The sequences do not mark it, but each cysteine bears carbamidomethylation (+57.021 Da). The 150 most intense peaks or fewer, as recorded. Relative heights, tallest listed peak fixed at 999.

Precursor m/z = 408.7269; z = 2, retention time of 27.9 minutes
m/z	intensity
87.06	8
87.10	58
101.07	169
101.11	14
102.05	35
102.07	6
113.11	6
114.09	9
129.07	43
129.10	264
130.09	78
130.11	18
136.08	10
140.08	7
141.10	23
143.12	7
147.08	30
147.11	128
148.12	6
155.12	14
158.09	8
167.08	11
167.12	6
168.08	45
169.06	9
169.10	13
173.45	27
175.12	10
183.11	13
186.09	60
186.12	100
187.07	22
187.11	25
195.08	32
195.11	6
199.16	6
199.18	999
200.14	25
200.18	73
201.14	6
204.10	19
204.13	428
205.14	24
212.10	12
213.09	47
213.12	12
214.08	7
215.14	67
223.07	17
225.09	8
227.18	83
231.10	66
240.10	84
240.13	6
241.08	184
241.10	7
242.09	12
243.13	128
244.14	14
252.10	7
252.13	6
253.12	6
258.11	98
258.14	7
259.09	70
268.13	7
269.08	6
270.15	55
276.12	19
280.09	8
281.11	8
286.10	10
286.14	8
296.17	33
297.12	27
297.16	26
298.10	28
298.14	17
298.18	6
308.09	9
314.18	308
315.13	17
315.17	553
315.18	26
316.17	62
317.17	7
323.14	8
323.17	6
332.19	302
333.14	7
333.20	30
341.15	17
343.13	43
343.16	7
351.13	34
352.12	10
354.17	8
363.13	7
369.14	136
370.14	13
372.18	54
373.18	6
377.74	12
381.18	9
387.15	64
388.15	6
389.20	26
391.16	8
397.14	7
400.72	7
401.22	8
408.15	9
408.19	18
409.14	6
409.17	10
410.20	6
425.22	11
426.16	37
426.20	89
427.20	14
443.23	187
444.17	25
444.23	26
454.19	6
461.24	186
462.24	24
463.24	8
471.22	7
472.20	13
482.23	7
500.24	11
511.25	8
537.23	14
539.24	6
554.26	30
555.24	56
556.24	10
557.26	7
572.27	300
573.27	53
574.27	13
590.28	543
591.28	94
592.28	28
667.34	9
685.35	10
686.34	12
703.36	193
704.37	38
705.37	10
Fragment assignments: 147.11 = y1 +K | 204.13 = y2 +G | 332.19 = y3 +Q | 461.24 = y4 +E | 590.28 = y5 +E | 703.36 = y6 +I | 227.18 = b2 +LI | 129.10 = y1-H2O | 130.09 = y1-NH3 | 186.12 = y2-H2O | 187.11 = y2-NH3 | 314.18 = y3-H2O | 315.17 = y3-NH3 | 443.23 = y4-H2O | 572.27 = y5-H2O | 685.35 = y6-H2O | 686.34 = y6-NH3 | 199.18 = a2 | 158.09 = internal QG-CO | 186.09 = internal QG | 215.14 = internal IE-CO | 231.10 = internal EE-CO | 240.10 = internal EQ-H2O | 241.08 = internal EE-H2O | 243.13 = internal IE | 258.11 = internal EQ | 259.09 = internal EE | 297.12 = internal EQG-H2O | 315.13 = internal EQG | 354.17 = internal IEE-H2O | 369.14 = internal EEQ-H2O | 372.18 = internal IEE | 387.15 = internal EEQ | 444.17 = internal EEQG | 500.24 = internal IEEQ | 101.07 = imm Q | 101.11 = imm K | 102.05 = imm E | 102.07 = imm Q M+1 | 130.11 = y1-H2O M+1 | 148.12 = y1 M+1 | 200.18 = a2 M+1 | 205.14 = y2 M+1 | 241.10 = internal EQ-H2O M+1 | 242.09 = internal EE-H2O M+1 | 244.14 = internal IE M+1 | 315.18 = y3-H2O M+1 | 316.17 = y3-NH3 M+1 | 317.17 = y3-NH3 M+2 | 333.20 = y3 M+1 | 370.14 = internal EEQ-H2O M+1 | 373.18 = internal IEE M+1 | 388.15 = internal EEQ M+1 | 444.23 = y4-H2O M+1 | 462.24 = y4 M+1 | 463.24 = y4 M+2 | 573.27 = y5-H2O M+1 | 574.27 = y5-H2O M+2 | 591.28 = y5 M+1 | 592.28 = y5 M+2 | 704.37 = y6 M+1 | 705.37 = y6 M+2
Peptide candidates: {"LIEEQGK": "99%"}
PTMs: none; Theoretical neutral mass: 815.4389 Da; Precursor mass error: +0.4 ppm; Bond coverage: 6 of 6; Protein match: Tex-like protein N-terminal domain protein (HMPREF0397_1448, D5RE13); Residues: 74-80; Protein's organism: Fusobacterium nucleatum; Stretches of unproven order: none

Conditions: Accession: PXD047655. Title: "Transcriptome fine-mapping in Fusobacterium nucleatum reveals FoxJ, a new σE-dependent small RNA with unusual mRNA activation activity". The analysed material came from Fusobacterium nucleatum subsp. nucleatum ATCC 23726. Experimental condition: strain: ATCC 23726; material: cells; genome: NZ_CP028109.1. Proteins were cut into peptides with trypsin. MS2 spectra: HCD, acquired on Orbitrap Fusion.